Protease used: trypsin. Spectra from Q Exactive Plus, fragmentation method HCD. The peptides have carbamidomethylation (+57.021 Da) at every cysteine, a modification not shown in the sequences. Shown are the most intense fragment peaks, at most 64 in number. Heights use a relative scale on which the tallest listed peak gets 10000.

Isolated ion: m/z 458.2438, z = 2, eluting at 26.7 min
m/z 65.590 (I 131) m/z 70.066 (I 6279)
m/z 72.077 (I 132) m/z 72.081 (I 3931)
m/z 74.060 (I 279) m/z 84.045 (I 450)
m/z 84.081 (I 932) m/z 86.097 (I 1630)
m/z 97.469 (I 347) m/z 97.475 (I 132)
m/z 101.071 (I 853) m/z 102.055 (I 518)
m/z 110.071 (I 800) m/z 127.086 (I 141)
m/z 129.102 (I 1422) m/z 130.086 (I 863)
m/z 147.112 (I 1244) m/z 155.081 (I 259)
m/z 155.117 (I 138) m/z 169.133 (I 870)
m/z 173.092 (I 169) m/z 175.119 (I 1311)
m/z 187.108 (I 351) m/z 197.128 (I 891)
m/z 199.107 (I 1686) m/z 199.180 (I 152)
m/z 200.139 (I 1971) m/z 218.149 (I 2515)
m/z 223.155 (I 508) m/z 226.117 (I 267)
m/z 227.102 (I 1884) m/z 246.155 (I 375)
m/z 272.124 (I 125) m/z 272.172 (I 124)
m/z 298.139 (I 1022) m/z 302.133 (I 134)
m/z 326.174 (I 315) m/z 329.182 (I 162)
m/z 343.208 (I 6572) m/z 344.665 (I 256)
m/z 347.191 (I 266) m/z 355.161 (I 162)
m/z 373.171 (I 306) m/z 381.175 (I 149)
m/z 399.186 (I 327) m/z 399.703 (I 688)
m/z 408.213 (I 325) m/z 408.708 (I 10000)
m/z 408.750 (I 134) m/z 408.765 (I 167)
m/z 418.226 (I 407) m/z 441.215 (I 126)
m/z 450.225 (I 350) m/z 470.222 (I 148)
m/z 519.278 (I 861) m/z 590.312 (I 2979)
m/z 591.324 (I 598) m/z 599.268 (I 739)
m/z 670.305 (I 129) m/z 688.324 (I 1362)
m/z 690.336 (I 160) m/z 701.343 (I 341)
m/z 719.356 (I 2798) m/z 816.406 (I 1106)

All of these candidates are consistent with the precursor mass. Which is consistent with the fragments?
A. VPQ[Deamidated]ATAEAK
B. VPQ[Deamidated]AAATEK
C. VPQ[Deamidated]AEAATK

A, VPQ[Deamidated]ATAEAK. Matched ions (b and y): 11 for A, 8 for B and 8 for C.

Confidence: 99%
Marked peaks: [(70.066, "P immonium"), (72.081, "V immonium"), (74.060, "T immonium"), (84.045, "E-H2O immonium"), (84.081, "K-NH3 immonium"), (102.055, "E immonium"), (129.102, "y1-H2O"), (130.086, "y1-NH3"), (147.112, "y1"), (155.081, "internal-AT-H2O"), (169.133, "a2"), (173.092, "internal-AT"), (197.128, "b2"), (199.107, "internal-PQ[Deamidated]-CO"), (200.139, "y2-H2O"), (218.149, "y2"), (227.102, "internal-PQ[Deamidated]"), (272.124, "internal-AEA"), (298.139, "internal-PQ[Deamidated]A"), (302.133, "internal-Q[Deamidated]AT"), (326.174, "b3"), (329.182, "y3-H2O"), (347.191, "y3"), (373.171, "internal-Q[Deamidated]ATA"), (399.186, "internal-PQ[Deamidated]AT"), (399.703, "y8-H2O++"), (408.708, "y8++"), (418.226, "y4"), (470.222, "internal-PQ[Deamidated]ATA"), (519.278, "y5"), (590.312, "y6"), (599.268, "internal-PQ[Deamidated]ATAE"), (701.343, "y7-H2O"), (719.356, "y7"), (816.406, "y8")]